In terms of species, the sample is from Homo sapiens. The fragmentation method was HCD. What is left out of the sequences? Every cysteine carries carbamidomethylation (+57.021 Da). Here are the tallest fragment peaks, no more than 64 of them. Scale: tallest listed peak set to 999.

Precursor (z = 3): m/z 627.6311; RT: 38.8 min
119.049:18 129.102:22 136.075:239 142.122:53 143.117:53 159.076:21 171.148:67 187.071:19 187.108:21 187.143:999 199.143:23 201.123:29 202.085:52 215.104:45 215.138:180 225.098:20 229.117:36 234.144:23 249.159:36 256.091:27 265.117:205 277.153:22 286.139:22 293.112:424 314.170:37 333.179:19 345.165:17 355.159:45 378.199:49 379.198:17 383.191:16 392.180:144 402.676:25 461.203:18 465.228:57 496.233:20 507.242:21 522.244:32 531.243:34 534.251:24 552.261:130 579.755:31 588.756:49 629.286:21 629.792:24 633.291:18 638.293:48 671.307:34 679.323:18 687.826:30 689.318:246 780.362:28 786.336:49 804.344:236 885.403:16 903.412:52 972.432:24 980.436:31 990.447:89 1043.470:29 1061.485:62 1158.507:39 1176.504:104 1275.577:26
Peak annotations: y1-H2O 129.102, Y immonium 136.075, AS internal 159.076, VV-CO internal 171.148, DA internal 187.071, SV internal 187.108, a2 187.143, VV internal 199.143, EV-CO internal 201.123, VD internal 215.104, b2 215.138, HS internal 225.098, EV internal 229.117, y2 234.144, IY-CO internal 249.159, YE-CO internal 265.117, IY internal 277.153, VDA internal 286.139, YE internal 293.112, VVD internal 314.170, y7++ 345.165, b3 378.199, YEV internal 392.180, y8++ 402.676, y5 465.228, b4 507.242, y11-H2O++ 522.244, y11++ 531.243, y6-H2O 534.251, y6 552.261, y12-H2O++ 579.755, y12++ 588.756, y13-H2O++ 629.286, y13-H2O++ isotope 629.792, y13++ 638.293, y7-H2O 671.307, y14++ 687.826, y7 689.318, y8-H2O 786.336, y8 804.344, y9-H2O 885.403, y9 903.412, y10-H2O 972.432, y10 990.447, y11-H2O 1043.470, y11 1061.485, y12-H2O 1158.507, y12 1176.504, y13 1275.577
Call: TIYEVVDASVN[+0.9840]HSSGSSK
Certainty: 99%
Mods: deamidation on N11
Elemental formula: C79H125N21O32
Calculated mass: 1879.8800 Da
Precursor mass error: -4.5 ppm
Share of listed intensity explained: 91%
Bond coverage: 13 of 17
Protein's organism: Homo sapiens
Precursor neutral mass: 1879.871 Da